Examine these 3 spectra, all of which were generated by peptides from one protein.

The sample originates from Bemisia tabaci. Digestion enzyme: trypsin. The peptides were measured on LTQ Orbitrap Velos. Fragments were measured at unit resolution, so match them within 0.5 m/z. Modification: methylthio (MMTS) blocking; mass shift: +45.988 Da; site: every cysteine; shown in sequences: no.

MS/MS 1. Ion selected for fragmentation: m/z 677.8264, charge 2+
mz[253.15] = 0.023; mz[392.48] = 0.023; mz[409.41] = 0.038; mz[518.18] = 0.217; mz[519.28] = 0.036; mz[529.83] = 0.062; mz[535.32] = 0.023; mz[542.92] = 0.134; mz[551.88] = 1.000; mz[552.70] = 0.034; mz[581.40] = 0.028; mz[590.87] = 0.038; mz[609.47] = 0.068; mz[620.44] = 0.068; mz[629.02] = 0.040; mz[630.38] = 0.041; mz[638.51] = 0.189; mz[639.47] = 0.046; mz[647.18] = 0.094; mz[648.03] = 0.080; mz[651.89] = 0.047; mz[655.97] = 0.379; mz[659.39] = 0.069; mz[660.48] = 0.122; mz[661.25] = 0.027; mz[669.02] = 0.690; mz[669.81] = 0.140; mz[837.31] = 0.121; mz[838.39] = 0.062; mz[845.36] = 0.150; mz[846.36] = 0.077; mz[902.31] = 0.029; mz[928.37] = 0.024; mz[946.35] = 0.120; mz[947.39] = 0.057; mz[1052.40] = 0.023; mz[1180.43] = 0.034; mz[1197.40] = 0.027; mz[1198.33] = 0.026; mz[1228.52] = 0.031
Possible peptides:
1. HDRTPTETNQR: confident, 99%
Peak annotations: 253.15 b2 | 518.18 y4 | 519.28 y4 13C | 542.92 y9-H2O²⁺ | 551.88 y9²⁺ | 609.47 y10²⁺ | 647.18 y5 | 669.02 prec-H2O²⁺ | 837.31 b7 | 838.39 b7 13C | 845.36 y7 | 846.36 y7 13C | 928.37 y8-H2O | 946.35 y8 | 947.39 y8 13C | 1052.40 b9 | 1180.43 b10

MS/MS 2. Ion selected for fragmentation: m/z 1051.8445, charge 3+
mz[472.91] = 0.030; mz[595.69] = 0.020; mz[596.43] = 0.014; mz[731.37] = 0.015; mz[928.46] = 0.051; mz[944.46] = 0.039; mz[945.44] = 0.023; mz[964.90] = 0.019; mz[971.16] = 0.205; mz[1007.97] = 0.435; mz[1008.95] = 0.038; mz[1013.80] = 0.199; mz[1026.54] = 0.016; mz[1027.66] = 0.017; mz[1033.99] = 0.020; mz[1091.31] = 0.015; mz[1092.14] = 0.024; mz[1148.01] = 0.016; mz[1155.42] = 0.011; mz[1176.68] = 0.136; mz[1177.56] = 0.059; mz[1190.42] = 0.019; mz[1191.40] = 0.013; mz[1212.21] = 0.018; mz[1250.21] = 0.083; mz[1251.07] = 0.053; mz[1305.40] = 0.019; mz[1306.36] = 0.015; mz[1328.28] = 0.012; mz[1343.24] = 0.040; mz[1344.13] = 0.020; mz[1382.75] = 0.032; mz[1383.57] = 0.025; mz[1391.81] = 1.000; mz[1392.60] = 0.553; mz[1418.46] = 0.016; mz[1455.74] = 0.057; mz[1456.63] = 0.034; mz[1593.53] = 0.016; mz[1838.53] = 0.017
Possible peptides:
1. DQKPWFGIEQEYTLLDMDGRPFGWPK: confident, 99%
Peak annotations: 472.91 y8²⁺ | 595.69 y10²⁺ | 731.37 y6 | 928.46 y23³⁺ | 944.46 y8 | 945.44 y8 13C | 971.16 y24³⁺ or b24³⁺ | 1007.97 y25-H2O³⁺ or y25-NH3³⁺ | 1013.80 y25³⁺ | 1176.68 y20²⁺ | 1250.21 y21²⁺ | 1343.24 y22²⁺ | 1382.75 y23-H2O²⁺ | 1391.81 y23²⁺

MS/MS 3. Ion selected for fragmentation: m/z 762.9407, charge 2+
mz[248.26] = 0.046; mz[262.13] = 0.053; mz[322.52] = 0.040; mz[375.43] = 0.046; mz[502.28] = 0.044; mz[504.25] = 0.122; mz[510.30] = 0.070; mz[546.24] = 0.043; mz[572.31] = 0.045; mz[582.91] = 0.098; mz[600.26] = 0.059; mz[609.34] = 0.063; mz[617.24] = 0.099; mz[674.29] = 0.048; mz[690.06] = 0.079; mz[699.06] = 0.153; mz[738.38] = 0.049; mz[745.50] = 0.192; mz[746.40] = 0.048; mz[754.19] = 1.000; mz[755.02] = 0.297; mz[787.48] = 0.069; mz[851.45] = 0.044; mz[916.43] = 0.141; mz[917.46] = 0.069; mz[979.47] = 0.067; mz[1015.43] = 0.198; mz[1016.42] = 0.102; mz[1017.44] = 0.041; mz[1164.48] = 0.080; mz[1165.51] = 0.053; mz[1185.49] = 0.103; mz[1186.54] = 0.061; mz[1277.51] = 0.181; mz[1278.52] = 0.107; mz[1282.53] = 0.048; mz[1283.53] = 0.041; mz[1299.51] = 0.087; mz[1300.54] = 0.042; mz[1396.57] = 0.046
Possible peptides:
1. KPNGIVEIQNAITK: confident, 99%
Peak annotations: 248.26 y2 | 510.30 b5 | 546.24 y5 | 582.91 b11²⁺ | 609.34 b6 | 674.29 y6 | 699.06 y13²⁺ | 738.38 b7 | 754.19 prec-H2O²⁺ | 787.48 y7 | 851.45 b8 | 916.43 y8 | 917.46 y8 13C | 979.47 b9 | 1015.43 y9 | 1016.42 y9 13C | 1164.48 b11 | 1165.51 b11 13C | 1185.49 y11 | 1186.54 y11 13C | 1277.51 b12 | 1278.52 b12 13C | 1282.53 y12-NH3 | 1283.53 y12-NH3 13C | 1299.51 y12 | 1300.54 y12 13C | 1396.57 y13

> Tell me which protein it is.
Glutamine synthetase (BEMITA_LOCUS6717, A0A7S5HG41).

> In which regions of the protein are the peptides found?
HDRTPTETNQR (110-120), DQKPWFGIEQEYTLLDMDGRPFGWPK (132-157), KPNGIVEIQNAITK (269-282).

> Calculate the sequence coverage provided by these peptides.
The peptides include 51 of the 369 residues of the protein (14%).